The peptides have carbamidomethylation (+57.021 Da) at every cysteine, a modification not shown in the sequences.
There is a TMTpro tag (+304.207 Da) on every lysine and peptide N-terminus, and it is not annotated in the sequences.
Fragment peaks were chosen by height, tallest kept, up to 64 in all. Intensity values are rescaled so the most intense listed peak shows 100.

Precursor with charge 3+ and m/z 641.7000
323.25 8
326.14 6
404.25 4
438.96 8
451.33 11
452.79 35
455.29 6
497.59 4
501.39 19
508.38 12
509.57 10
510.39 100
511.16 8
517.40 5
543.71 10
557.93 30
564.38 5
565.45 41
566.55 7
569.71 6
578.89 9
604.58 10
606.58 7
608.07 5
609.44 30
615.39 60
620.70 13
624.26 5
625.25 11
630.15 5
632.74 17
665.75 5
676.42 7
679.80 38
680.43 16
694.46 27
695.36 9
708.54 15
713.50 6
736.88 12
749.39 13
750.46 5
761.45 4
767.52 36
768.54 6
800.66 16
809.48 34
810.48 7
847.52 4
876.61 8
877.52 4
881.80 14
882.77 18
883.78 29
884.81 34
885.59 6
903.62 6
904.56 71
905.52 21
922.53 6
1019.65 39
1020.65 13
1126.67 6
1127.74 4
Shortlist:
1. YPDSHLPTLGSK, probability 0.70
2. YPDSHPLTLGSK, probability 0.30
The peaks leave doubt about the order of one residue pair.
Precursor neutral mass: 1922.078 Da
Explained peaks (first sequence): 451.33 -> y1, 708.54 -> y4, 809.48 -> y5, 1019.65 -> y7, 510.39 -> y7(2+), 578.89 -> y8(2+), 679.80 -> y10(2+), 565.45 -> b2, 680.43 -> b3, 767.52 -> b4, 904.56 -> b5, 452.79 -> b5(2+), 557.93 -> b7(2+), 736.88 -> b11(2+), 501.39 -> y7-H2O(2+), 749.39 -> b4-H2O, 566.55 -> b2 iso1, 750.46 -> b4-H2O iso1, 768.54 -> b4 iso1, 810.48 -> y5 iso1, 905.52 -> b5 iso1, 1020.65 -> y7 iso1

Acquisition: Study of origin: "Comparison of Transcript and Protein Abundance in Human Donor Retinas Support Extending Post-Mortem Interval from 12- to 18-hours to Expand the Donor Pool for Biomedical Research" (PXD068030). Sample source (organism): Homo sapiens. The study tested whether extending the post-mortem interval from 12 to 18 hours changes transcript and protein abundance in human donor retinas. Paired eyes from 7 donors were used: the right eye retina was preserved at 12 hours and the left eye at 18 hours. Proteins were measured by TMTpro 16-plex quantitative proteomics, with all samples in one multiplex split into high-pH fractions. The sample: material: retina (macular punch inferior to fovea); mixed in multiplex: post-mortem interval 12 h and 18 h, 7 donors; fraction: high pH fraction 29% acetonitrile. Peptides were generated by digestion with trypsin. Mass spectrometer: Orbitrap Eclipse. Fragmentation method: CID. Fragments were measured at unit resolution, so match them within 0.5 m/z.